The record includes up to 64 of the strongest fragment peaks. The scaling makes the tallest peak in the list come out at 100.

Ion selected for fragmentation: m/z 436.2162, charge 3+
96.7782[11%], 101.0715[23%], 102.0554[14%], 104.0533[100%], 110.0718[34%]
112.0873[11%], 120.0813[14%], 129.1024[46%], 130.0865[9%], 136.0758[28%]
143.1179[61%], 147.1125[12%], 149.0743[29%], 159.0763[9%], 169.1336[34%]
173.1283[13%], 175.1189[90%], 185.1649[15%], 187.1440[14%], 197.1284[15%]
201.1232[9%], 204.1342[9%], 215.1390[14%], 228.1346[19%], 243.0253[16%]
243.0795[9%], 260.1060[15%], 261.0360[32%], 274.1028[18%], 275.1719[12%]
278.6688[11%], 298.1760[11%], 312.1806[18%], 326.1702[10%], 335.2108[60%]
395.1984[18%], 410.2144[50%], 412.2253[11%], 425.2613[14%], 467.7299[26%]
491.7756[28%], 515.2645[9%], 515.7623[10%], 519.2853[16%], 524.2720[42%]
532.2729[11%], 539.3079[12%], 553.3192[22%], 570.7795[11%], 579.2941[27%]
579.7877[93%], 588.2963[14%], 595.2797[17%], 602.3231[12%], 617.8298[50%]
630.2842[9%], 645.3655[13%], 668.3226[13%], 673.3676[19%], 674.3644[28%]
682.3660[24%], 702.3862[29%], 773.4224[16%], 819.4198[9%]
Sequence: MQLDHEQLHR (prob. 99%)
Elemental formula: C54H87N19O17S | Monoisotopic mass: 1305.6248 Da | Precursor error: +1.5 ppm | Share of listed intensity explained: 44% | Specificity: one end was not made by the enzyme
What each peak is: [(101.0715, "Q immonium"), (102.0554, "E immonium"), (104.0533, "M immonium"), (110.0718, "H immonium"), (112.0873, "R-NH3 immonium"), (175.1189, "y1"), (243.0795, "b2-NH3"), (260.1060, "b2"), (312.1806, "y2"), (410.2144, "y6++"), (425.2613, "y3"), (467.7299, "y7++"), (515.2645, "y8-H2O++"), (515.7623, "y8-NH3++"), (524.2720, "y8++"), (553.3192, "y4"), (579.2941, "y9-H2O++"), (579.7877, "y9-NH3++"), (588.2963, "y9++"), (682.3660, "y5"), (819.4198, "y6")]

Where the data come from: The sample: organism: Synechococcus; treatment: cyanophage infection. Digest: trypsin. MS/MS on Q Exactive, fragmentation by HCD.